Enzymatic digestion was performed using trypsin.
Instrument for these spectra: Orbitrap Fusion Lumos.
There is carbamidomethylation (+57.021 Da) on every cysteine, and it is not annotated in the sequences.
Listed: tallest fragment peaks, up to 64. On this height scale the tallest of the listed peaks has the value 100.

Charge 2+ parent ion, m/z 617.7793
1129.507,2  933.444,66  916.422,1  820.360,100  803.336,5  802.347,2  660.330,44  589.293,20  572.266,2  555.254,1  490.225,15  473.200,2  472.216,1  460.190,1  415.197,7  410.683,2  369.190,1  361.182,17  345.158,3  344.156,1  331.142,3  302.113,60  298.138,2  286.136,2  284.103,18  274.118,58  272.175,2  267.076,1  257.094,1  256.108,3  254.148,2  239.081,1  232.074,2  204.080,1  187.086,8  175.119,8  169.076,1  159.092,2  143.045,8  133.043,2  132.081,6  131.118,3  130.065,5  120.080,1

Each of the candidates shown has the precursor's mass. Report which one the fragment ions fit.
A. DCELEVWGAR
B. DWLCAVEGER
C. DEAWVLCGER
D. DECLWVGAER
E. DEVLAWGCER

B; DWLCAVEGER. How many b and y ions does each candidate match? 1 for A, 10 for B, 2 for C, 2 for D and 1 for E.

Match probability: 0.99
Assignments: 133.043 imm. C(cam), 159.092 imm. W, 175.119 y1, 204.080 int CA-CO, 232.074 int CA, 274.118 a2, 284.103 b2-H2O, 302.113 b2, 331.142 int CAV, 344.156 y3-NH3, 345.158 int LCA, 361.182 y3, 410.683 y7++, 415.197 b3, 472.216 y4-H2O, 473.200 y4-NH3, 490.225 y4, 572.266 y5-NH3, 589.293 y5, 660.330 y6, 802.347 y7-H2O, 803.336 y7-NH3, 820.360 y7, 916.422 y8-NH3, 933.444 y8